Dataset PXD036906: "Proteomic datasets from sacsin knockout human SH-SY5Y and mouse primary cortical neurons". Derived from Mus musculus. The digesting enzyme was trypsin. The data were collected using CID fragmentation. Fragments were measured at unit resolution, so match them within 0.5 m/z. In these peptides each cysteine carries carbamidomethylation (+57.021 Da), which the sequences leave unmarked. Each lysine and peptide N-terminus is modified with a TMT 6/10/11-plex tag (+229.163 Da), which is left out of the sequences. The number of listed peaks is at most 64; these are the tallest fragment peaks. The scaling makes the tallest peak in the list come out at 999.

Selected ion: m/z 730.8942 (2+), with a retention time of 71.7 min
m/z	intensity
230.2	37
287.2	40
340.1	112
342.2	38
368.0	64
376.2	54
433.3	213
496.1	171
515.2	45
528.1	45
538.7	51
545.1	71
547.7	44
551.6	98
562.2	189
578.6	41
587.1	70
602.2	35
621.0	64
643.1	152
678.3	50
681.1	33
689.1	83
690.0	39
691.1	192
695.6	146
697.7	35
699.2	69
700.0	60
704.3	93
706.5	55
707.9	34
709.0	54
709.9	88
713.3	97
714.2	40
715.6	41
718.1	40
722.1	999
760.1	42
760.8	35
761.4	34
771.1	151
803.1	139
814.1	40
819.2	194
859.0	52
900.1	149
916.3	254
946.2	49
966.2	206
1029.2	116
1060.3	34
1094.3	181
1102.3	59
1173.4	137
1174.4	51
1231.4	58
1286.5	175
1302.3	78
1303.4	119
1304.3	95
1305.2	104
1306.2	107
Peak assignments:
545.1  y4
1060.3  y9
515.2  b3
602.2  b4
689.1  b5
803.1  b6
916.3  b7
1102.3  b8
1173.4  b9
1286.5  b10
342.2  y3-NH3
528.1  y4-NH3
722.1  parent-H2O^2
690.0  b5 isotope
Potential peptides:
- GNNSSNIWALR (confidence 99%)
Error: +0.3 ppm
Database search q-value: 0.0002
Protein match: Beta-adducin (Add2, Q9QYB8)
Order taken from the database: G1-N2